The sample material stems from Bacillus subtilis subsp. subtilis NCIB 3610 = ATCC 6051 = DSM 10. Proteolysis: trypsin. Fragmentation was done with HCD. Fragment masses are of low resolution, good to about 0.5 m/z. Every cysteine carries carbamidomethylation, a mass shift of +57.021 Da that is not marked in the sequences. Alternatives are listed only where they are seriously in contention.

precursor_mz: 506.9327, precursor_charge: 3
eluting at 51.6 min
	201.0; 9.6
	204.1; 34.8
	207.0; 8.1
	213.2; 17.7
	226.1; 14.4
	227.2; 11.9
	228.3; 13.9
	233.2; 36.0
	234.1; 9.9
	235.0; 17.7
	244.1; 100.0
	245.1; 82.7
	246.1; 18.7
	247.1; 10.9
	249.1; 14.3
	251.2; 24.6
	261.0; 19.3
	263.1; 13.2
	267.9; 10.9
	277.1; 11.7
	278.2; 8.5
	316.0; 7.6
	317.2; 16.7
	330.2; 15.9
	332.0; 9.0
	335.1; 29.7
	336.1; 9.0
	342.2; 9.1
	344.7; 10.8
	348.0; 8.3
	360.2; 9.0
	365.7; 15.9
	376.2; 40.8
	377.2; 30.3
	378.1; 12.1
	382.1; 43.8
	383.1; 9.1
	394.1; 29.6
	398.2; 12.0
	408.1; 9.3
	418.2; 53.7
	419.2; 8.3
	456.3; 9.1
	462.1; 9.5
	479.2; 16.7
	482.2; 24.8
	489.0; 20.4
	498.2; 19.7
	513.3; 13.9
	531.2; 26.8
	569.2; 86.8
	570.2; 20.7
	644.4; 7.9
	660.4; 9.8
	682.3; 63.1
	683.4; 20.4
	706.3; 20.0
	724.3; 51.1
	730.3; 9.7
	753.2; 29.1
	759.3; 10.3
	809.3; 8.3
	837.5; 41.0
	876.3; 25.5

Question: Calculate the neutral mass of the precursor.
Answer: 1517.776 Da; that is (m/z − 1.00728) times 3.

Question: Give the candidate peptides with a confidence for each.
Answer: IHMPTSGLLSFMGK
Certainty: 99%

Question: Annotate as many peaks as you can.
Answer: y2 (204.1), b2-H2O (233.2), b2 (251.2), y3-H2O (317.2), y3 (335.1), b3 (382.1), b3 isotope (383.1), y7++ (398.2), b4 (479.2), y4 (482.2), y5 (569.2), y5 isotope (570.2), y6 (682.3), y6 isotope (683.4), b7 (724.3), b8 (837.5)

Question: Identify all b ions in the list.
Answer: b2, b3, b4, b7 and b8.

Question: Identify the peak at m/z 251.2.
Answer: The peak at m/z 251.2 belongs to b2, i.e. the first 2 residues (IH), charge 1+.

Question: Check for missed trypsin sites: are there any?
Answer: The peptide contains none.

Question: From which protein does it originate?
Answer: Uncharacterized membrane protein YlbC (ylbC, O34586), residues 50 to 63.